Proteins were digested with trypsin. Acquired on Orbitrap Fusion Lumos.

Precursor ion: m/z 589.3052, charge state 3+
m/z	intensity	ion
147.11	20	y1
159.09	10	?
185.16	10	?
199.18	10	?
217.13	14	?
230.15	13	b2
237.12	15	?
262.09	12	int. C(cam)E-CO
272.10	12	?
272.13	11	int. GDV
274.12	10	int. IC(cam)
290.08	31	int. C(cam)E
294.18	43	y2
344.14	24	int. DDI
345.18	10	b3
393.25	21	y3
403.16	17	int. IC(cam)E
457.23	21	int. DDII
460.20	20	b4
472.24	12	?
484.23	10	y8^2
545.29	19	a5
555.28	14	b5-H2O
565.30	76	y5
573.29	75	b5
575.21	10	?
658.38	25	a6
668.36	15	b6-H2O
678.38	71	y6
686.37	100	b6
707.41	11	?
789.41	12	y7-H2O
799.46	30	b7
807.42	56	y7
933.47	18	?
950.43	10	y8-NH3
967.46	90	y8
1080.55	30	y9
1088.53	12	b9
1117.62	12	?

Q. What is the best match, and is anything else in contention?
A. TKDDIIIC(cam)EIGDVFK
Conf.: secure

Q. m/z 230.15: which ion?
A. The ion b2 accounts for m/z 230.15: the first 2 residues (TK), charge 1+.

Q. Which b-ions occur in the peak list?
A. b2, b3, b4, b5, b6, b7 and b9.

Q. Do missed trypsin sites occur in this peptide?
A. Missed sites: 1, after K2.